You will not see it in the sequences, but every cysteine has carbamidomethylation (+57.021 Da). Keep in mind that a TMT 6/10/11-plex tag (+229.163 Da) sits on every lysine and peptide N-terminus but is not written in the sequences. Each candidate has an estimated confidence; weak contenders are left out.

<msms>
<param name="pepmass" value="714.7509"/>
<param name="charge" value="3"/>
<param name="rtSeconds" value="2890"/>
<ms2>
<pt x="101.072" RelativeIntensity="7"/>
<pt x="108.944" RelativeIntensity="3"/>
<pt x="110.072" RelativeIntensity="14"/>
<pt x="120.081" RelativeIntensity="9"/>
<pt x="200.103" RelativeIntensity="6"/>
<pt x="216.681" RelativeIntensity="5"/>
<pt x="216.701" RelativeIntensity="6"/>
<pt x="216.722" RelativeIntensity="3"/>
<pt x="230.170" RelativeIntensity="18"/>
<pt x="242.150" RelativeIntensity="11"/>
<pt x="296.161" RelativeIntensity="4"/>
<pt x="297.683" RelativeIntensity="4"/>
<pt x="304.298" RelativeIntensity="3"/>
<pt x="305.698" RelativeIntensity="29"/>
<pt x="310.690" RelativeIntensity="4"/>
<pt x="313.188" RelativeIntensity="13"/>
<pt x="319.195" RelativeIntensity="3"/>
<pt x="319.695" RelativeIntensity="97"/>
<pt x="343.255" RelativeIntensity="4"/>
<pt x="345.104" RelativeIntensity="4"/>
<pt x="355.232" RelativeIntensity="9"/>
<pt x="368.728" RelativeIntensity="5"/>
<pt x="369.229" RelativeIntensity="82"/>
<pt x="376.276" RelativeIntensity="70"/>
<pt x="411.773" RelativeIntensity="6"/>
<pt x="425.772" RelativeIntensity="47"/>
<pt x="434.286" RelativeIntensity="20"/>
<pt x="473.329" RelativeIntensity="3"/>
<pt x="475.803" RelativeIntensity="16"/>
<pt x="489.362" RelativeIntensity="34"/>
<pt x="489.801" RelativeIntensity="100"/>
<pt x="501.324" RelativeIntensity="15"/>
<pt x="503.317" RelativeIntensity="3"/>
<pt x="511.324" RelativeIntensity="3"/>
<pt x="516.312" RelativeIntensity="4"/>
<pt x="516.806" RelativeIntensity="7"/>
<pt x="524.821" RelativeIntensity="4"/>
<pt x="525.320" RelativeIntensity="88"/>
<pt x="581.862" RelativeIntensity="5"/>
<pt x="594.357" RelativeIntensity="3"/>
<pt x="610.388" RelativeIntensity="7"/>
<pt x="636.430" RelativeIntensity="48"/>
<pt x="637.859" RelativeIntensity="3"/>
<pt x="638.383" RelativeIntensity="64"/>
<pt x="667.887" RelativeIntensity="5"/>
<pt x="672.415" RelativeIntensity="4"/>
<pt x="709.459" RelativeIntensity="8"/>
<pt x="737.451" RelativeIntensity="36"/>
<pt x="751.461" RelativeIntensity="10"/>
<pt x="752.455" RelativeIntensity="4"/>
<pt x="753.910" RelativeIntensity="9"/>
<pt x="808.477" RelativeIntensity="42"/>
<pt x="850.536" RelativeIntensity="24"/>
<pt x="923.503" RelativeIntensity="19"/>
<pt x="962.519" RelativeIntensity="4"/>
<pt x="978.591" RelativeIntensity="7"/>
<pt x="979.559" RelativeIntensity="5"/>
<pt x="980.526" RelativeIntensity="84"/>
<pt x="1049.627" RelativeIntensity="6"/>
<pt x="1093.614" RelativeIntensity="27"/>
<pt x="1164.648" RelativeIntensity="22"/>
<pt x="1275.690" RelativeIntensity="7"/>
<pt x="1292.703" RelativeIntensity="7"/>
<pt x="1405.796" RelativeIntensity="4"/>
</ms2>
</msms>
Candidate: LGTHVLQALGDGDFIK
Estimated confidence: confident, 99%
Modifications: only the fixed ones | Chemical formula: C92[13C]8H162N22[15N]2O27 | Monoisotopic mass: 2141.2250 Da | Bond coverage: 14 of 15 | Precursor neutral mass: 2141.231 Da | Order taken from the database: G2-T3
Matched peaks: b7(2+) = 489.801, b4(2+) = 319.695, b8(2+) = 525.320, y7 = 980.526, b5(2+) = 369.229, y1 = 376.276, b4 = 638.383, y3 = 636.430, b6(2+) = 425.772, y5 = 808.477, b5 = 737.451, y2 = 489.362, y8 = 1093.614, b6 = 850.536, y9 = 1164.648, y6 = 923.503, whole tag = 230.170, b3 = 501.324, imm H = 110.072, int. LQA = 313.188, int. LQ = 242.150, y4 = 751.461, imm F = 120.081, b13(2+) = 753.910, a5 = 709.459, a4 = 610.388, imm Q = 101.072, b7 = 978.591, y10 = 1292.703, b8-NH3(2+) = 516.806, y10-NH3 = 1275.690, int. QA = 200.103, b8 = 1049.627, b9(2+) = 581.862, b11(2+) = 667.887, y7-H2O = 962.519, b1 = 343.255, b8-H2O(2+) = 516.312, b4-H2O(2+) = 310.690, int. GDGD = 345.104, y11 = 1405.796, a3 = 473.329

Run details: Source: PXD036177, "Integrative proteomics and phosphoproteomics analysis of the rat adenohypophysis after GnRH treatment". Sample origin: Rattus norvegicus. The sample: material: adenohypophysis; multiplexed conditions: negative control and GnRH (gonadorelin) treated. The proteins underwent trypsin digestion. MS instrument: Q Exactive HF | fragmentation: HCD.